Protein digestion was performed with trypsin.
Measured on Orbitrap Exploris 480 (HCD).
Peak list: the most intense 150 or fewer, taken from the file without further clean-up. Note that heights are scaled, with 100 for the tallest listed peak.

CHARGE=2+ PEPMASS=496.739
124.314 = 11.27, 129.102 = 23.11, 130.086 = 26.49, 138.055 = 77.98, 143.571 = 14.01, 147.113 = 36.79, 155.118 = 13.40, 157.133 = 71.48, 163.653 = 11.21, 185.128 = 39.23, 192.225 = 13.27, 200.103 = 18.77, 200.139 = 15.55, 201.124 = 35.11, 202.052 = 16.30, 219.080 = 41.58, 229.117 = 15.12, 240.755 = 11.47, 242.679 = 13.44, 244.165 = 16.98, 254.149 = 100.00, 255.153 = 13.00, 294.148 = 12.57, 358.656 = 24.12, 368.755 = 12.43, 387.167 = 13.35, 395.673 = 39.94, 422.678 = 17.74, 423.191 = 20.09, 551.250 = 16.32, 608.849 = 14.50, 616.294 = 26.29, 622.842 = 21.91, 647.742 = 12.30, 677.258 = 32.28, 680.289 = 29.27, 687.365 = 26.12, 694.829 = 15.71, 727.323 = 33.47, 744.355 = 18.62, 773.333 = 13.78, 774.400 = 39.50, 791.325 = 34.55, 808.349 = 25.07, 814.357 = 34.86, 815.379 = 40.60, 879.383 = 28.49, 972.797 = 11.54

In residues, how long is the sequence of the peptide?
Peptide length = 8 residues.

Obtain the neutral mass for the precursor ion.
Multiplying (m/z − 1.00728) by 2 gives a neutral mass of 991.463 Da.

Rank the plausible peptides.
LAQEQM(ox)EK
Estimated confidence: firm, 99%

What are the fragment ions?
| m/z | ion |
|---|---|
| 147.113 | y1 |
| 423.191 | y3 |
| 551.250 | y4 |
| 680.289 | y5 |
| 808.349 | y6 |
| 879.383 | y7 |
| 185.128 | b2 |
| 129.102 | y1-H2O |
| 130.086 | y1-NH3 |
| 616.294 | y5-CH4SO |
| 744.355 | y6-CH4SO |
| 791.325 | y6-NH3 |
| 395.673 | y6-H2O++ |
| 157.133 | a2 |